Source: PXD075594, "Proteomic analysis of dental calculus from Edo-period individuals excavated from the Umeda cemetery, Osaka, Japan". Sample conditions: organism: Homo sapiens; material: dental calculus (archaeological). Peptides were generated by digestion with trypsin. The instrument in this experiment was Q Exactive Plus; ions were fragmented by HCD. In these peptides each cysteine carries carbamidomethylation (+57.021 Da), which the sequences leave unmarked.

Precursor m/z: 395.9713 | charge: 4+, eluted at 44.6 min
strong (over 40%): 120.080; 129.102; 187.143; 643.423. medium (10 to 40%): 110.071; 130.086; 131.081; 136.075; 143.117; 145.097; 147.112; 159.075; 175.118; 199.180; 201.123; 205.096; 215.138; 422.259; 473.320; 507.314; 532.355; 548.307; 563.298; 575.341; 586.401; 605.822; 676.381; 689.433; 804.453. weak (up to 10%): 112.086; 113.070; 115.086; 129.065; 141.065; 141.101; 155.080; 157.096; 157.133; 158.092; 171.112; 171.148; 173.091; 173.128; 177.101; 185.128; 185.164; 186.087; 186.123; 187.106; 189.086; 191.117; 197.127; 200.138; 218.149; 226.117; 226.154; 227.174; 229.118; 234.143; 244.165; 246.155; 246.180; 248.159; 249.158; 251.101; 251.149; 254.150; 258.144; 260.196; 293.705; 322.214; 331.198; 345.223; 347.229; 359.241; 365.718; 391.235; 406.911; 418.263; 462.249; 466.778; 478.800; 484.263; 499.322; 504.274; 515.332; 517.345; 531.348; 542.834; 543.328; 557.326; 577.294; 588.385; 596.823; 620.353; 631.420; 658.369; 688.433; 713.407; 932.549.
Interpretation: VGTIDYKDTATLRK [firm]
Formula: C69H117N19O23
Mass error: -0.6 ppm
Matched intensity: 26%
Backbone bonds with an ion: 10 of 13
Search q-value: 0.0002
Measured neutral mass: 1579.856 Da
Order taken from the database: V1-G2, T11-R13
Explained peaks: 112.09 is R-17 immonium, 129.10 is a2, 130.09 is y1-17, 136.08 is Y immonium, 147.11 is y1, 157.10 is b2, 200.14 is y3-17(2+), 258.14 is b3, 345.22 is y6(2+), 466.78 is y8(2+), 517.35 is y4, 548.31 is y9(2+), 588.39 is y5, 596.82 is y10-18(2+), 605.82 is y10(2+), 689.43 is y6, 804.45 is y7, 932.55 is y8